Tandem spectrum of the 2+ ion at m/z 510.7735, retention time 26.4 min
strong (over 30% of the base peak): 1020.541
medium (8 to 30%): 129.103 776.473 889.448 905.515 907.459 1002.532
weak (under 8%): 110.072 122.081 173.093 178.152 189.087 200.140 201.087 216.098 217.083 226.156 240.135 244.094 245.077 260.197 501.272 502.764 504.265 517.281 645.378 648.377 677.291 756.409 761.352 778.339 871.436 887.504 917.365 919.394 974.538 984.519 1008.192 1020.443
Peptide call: DEKKMEKL (high, 99%)
Monoisotopic mass: 1019.5321 Da
Precursor mass error: +0.3 ppm
Intensity explained: 68%
Protein: Talin-1 (TLN1, Q9Y490)
Protein positions: 154-161
Species: Homo sapiens
Explained peaks: 1020.541 (p), 889.448 (b7), 776.473 (y6), 905.515 (y7), 887.504 (y7-H2O), 217.083 (a2), 761.352 (b6), 648.377 (y5), 260.197 (y2), 871.436 (b7-H2O), 517.281 (int(EKKM)), 501.272 (b4), 245.077 (b2)

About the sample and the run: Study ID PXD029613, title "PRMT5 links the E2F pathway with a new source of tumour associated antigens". The sample material stems from Homo sapiens. Sample details: strain: HCT116; material: colon cancer cells. Digestion: none; peptides measured without protease treatment. Run on Orbitrap Fusion Lumos.